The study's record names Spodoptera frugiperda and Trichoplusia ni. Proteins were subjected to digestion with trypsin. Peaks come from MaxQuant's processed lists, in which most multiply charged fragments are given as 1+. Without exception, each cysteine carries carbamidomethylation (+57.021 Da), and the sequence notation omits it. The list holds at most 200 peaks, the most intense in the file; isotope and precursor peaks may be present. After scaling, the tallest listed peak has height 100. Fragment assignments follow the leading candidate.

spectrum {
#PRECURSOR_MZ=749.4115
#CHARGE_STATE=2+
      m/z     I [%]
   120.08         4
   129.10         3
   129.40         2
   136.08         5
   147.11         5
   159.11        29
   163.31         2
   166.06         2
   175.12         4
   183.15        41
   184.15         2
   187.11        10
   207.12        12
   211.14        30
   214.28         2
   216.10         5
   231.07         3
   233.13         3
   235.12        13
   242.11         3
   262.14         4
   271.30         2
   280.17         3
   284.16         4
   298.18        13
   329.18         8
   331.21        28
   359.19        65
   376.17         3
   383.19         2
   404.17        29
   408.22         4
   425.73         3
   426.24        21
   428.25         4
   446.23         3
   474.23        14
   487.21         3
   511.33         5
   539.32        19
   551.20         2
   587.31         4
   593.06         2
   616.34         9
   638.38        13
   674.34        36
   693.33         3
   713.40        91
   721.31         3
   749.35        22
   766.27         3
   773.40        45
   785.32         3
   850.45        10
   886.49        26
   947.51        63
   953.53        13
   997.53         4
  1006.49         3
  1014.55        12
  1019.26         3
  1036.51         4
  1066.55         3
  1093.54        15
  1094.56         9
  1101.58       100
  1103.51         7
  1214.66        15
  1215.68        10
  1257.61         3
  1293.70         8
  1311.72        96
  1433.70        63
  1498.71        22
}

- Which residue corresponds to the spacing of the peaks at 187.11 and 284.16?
  Gap: 97.05 | Match: proline (P) | Residue mass: 97.05

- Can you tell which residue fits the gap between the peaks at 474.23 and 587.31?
  Measured gap 113.08 versus residue mass 113.08: a match to leucine or isoleucine (L/I).

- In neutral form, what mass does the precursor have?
  Mass (neutral) 1496.808 Da, computed as (m/z − 1.00728) × 2.

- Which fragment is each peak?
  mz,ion
1101.58,y10
1311.72,y12
359.19,y3
773.40,y7
183.15,int. PL-CO
674.34,y6
211.14,int. PL
159.11,a2
886.49,y8
426.24,int. PLSQ
539.32,int. PLSQI
1214.66,y11
474.23,y4
298.18,int. PLS
638.38,int. PLSQIV
1014.55,y9
187.11,b2
329.18,int. LSQ
1293.70,y12-H2O
147.11,y1
216.10,int. SQ
587.31,y5
262.14,y2
284.16,b3
997.53,y9-NH3
428.25,int. SQIV
129.10,y1-H2O
280.17,int. PLS-H2O
184.15,int. PL-CO M+1

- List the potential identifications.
  SVPLSQIVSIDPDK
Confidence: very high
Alternatives: none

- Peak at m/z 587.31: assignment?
  mz=587.31; ion=y5; description=the last 5 residues (IDPDK), charge 1+

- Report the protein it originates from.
  Fidgetin-like protein 1 (LOC113504534, A0A7E5WPS4, Trichoplusia ni), residues 524 to 537.

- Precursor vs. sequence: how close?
  Expected m/z 749.4116; deviation -0.1 ppm.